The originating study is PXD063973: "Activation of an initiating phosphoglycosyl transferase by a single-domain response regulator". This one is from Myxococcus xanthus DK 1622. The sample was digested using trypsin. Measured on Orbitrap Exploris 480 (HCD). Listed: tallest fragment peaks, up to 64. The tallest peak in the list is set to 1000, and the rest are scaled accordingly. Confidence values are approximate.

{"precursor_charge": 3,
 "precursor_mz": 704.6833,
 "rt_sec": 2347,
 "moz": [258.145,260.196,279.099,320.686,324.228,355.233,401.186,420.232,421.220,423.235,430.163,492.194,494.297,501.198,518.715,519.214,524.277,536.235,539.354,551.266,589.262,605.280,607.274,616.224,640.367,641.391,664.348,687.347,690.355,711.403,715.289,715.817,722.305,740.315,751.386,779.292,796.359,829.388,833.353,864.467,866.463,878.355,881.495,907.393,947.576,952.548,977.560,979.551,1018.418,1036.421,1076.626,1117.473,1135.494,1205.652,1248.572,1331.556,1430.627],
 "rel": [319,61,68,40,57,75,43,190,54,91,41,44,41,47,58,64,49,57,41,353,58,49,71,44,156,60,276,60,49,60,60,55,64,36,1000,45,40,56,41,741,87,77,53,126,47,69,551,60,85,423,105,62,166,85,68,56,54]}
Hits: {"SAVYDADGQEVLISLMC[Carbamidomethyl]IK": "confident"}
Modified residues: carbamidomethylation on C17
Theoretical neutral mass: 2111.0279 Da
Error: +0.1 ppm
Share of listed intensity explained: 71%
Source protein: Uncharacterized protein (MXAN_5324, Q1D1J9)
Organism: Myxococcus xanthus
Matched peaks: b3 (258.15) | y2 (260.20) | internal-YD (279.10) | y3 (420.23) | internal-SLMC[Carbamidomethyl] (492.19) | b5 (536.24) | y4 (551.27) | b6-18 (589.26) | b6 (607.27) | y5 (664.35) | b7 (722.31) | y6 (751.39) | y7 (864.47) | b9 (907.39) | y8 (977.56) | b10-18 (1018.42) | b10 (1036.42) | y9 (1076.63) | b11-18 (1117.47) | b11 (1135.49) | y10 (1205.65) | b12 (1248.57)